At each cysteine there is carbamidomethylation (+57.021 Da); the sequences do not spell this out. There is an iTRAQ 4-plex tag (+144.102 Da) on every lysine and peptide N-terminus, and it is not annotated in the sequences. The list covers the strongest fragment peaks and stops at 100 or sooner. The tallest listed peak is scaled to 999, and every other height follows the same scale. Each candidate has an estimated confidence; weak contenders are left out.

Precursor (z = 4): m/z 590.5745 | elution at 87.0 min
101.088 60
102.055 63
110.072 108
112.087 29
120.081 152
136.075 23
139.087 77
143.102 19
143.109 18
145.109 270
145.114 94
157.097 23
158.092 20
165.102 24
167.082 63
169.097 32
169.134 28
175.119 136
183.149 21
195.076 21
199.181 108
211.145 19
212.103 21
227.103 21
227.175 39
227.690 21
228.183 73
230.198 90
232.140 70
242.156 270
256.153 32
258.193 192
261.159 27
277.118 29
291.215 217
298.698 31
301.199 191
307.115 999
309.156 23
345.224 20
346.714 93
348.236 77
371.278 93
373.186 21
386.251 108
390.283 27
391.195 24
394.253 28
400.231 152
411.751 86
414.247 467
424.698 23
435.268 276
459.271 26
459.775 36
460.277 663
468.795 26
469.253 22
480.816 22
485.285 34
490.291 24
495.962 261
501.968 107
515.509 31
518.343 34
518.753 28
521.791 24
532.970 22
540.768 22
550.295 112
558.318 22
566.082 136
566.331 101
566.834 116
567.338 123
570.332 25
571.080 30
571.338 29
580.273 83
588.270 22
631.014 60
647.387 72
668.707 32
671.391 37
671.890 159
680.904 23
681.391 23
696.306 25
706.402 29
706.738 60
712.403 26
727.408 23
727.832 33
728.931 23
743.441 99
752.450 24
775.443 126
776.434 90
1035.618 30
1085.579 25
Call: LIFEEPKQS(ph)PKDSGK, 0.99
Molecular formula: C92[13C]12H172N23[15N]4O32P | Mass error: +0.2 ppm | Intensity explained: 36% | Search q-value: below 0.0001 | Protein match: E3 ubiquitin-protein ligase TRIM56 (Trim56, Q80VI1) | Measured neutral mass: 2358.269 Da
Matched peaks:
* 102.055 = Imm-E
* 120.081 = Imm-F
* 145.109 = cleaved tag
* 230.198 = a(1)+
* 258.193 = b(1)+
* 291.215 = y(1)+
* 348.236 = y(2)+
* 371.278 = b(2)+
* 411.751 = y(5)++
* 435.268 = y(3)+
* 460.277 = y(6)++
* 485.285 = internal PKD
* 518.343 = b(3)+
* 550.295 = y(4)+
* 566.082 = parent-H3PO4++++
* 566.331 = parent-H3PO4++++ isotope
* 647.387 = b(4)+
* 671.890 = b(9)-H3PO4++
* 743.441 = y(10)-H3PO4++
* 776.434 = b(5)+

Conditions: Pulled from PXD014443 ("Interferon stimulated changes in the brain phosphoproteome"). The origin of the sample is Mus musculus. Sample details: material: primary astrocytes; extract: singly phosphorylated peptides; fraction: 2. Proteins were subjected to digestion with trypsin. The mass spectrometer was Q Exactive.